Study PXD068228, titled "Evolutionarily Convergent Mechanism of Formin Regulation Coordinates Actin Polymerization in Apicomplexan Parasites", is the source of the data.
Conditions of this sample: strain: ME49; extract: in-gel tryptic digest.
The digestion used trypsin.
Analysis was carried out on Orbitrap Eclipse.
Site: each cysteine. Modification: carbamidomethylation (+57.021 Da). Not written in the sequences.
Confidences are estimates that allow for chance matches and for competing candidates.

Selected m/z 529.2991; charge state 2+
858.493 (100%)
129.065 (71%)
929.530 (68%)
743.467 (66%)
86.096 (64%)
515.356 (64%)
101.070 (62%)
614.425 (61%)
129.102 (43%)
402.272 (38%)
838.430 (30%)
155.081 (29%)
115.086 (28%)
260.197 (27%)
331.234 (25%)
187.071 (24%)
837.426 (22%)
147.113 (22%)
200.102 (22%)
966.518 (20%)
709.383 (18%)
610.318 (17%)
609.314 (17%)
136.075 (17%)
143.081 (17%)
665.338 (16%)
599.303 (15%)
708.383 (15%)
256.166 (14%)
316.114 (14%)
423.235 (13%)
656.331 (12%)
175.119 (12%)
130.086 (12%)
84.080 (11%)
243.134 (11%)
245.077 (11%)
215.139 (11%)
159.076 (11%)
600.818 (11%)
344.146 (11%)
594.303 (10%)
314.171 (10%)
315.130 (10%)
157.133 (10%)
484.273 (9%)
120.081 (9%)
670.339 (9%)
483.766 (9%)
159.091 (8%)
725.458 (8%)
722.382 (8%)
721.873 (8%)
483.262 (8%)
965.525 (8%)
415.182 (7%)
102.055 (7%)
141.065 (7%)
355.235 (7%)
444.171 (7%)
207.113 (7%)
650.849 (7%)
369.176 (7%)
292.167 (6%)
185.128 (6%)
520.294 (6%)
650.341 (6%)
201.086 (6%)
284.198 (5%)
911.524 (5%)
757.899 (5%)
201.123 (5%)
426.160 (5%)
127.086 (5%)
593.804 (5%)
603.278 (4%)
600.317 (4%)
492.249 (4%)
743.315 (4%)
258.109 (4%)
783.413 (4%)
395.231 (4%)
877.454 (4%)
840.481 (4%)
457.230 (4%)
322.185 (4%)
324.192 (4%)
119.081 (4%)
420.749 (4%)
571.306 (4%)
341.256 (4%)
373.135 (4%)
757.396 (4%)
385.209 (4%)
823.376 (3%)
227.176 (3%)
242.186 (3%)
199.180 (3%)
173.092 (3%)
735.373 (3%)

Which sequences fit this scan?
GAADEVLAALK
P(correct): 0.99
Competing matches: -

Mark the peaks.
y1 at 147.113 | y2 at 260.197 | y3 at 331.234 | y4 at 402.272 | y5 at 515.356 | y6 at 614.425 | y7 at 743.467 | y8 at 858.493 | y9 at 929.530 | b2 at 129.065 | b3 at 200.102 | b4 at 315.130 | b5 at 444.171 | b7 at 656.331 | y1-18 at 129.102 | y1-17 at 130.086 | y2-18 at 242.186 | y7-18 at 725.458 | y8-18 at 840.481 | y8-18^2 at 420.749 | y9-18 at 911.524 | b5-18 at 426.160 | a2 at 101.070 | precursor-18^2 at 520.294 | int LA-28 at 157.133 | int AD-28 at 159.076 | int LA at 185.128 | int AD at 187.071 | int DE at 245.077 | int AAD at 258.109 | int VLA at 284.198 | int ADE at 316.114 | int DEV at 344.146 | int VLAA at 355.235 | int ADEV at 415.182 | int DEVL at 457.230 | imm. K-17 at 84.080 | imm. L/I at 86.096 | imm. E at 102.055
Looks chimeric with: AALEAYKEVWTFR, charge 3, m/z 528.61; its peaks: b2 at 143.081 | y1 at 175.119 | b3 at 256.166 | y2 at 322.185 | b4 at 385.209 | y3 at 423.235 | y4 at 609.314 | y5 at 708.383 | y6 at 837.426 | y7 at 965.525